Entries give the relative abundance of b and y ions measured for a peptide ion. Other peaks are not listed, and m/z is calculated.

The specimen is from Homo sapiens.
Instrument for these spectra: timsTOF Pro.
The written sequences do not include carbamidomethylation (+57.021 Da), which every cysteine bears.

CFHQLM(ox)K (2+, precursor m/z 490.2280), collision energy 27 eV
445.17  999 <b3>,
672.35  816 <y5>,
833.34  703 <b6>,
573.22  357 <b4>,
294.15  102 <y2>

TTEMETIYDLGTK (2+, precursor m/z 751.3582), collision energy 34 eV
248.16  999 <y2>,
332.15  923 <b3>,
203.10  878 <b2>,
696.36  870 <y6>,
463.19  840 <b4>,
305.18  833 <y3>,
592.23  749 <b5>,
693.28  666 <b6>,
910.49  651 <y8>,
1299.61  620 <y11>,
809.44  598 <y7>,
1039.53  477 <y9>,
418.27  469 <y4>,
533.29  424 <y5>,
1170.57  394 <y10>,
1084.45  356 <b9>,
806.36  325 <b7>

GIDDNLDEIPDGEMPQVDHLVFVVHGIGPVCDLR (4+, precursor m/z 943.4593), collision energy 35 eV
784.42  999 <y14^2>,
816.40  999 <y7>,
288.20  792 <y2>,
628.29  689 <b6>,
515.21  528 <b5>,
985.45  287 <b9>,
743.32  253 <b7>

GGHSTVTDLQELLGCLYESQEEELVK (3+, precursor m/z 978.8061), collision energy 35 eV
619.80  999 <b12^2>,
961.48  759 <y8>,
640.30  737 <b7>,
874.45  675 <y7>,
704.86  508 <b14^2>,
434.71  502 <b9^2>,
1030.98  491 <b19^2>,
746.39  486 <y6>,
755.33  419 <b8>,
1095.01  385 <b20^2>,
996.47  335 <b10>,
1408.71  312 <b14>,
676.35  301 <b13^2>,
1090.53  296 <y9>

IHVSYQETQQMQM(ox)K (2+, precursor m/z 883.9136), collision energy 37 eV
681.31  999 <y5>,
251.15  579 <b2>,
553.25  579 <y4>,
600.31  555 <b5>,
1086.52  521 <b9>,
422.21  439 <y3>,
350.22  304 <b3>,
857.42  265 <b7>,
1516.68  208 <y12>

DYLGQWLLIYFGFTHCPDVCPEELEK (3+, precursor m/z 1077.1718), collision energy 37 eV
279.10  999 <b2>,
744.38  576 <y6>,
392.18  535 <b3>,
909.40  510 <y15^2>,
763.34  474 <b6>,
1234.09  357 <y20^2>,
1121.00  336 <y18^2>,
449.20  285 <b4>,
1391.16  280 <y22^2>,
1327.13  270 <y21^2>,
577.26  255 <b5>,
876.43  235 <b7>,
904.41  235 <y7>

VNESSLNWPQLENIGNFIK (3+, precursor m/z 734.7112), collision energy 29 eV
805.46  999 <y7>,
430.19  848 <b4>,
636.85  761 <y11^2>,
578.33  642 <y5>,
691.41  578 <y6>,
729.89  551 <y12^2>,
407.27  540 <y3>,
930.43  481 <b8>,
630.31  448 <b6>,
588.32  400 <y10^2>,
1268.63  356 <b11>,
1272.69  346 <y11>,
1047.58  286 <y9>,
934.50  157 <y8>,
744.35  130 <b7>

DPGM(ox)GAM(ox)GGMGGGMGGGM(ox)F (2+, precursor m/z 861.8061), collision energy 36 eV
806.28  999 <b9>,
692.24  928 <b7>,
484.19  822 <y5>,
545.20  778 <b6>,
313.12  760 <y2>,
974.35  725 <y11>,
672.25  663 <y7>,
1296.45  654 <b15>,
427.16  637 <y4>,
786.29  610 <y9>,
1031.37  583 <y12>,
370.14  566 <y3>,
729.27  530 <y8>,
615.23  513 <y6>,
1051.36  442 <b12>,
1108.39  416 <b13>,
937.32  389 <b10>,
994.34  389 <b11>,
1249.45  354 <y14>,
917.33  345 <y10>,
1353.47  221 <b16>,
1239.43  124 <b14>,
1178.41  80 <y13>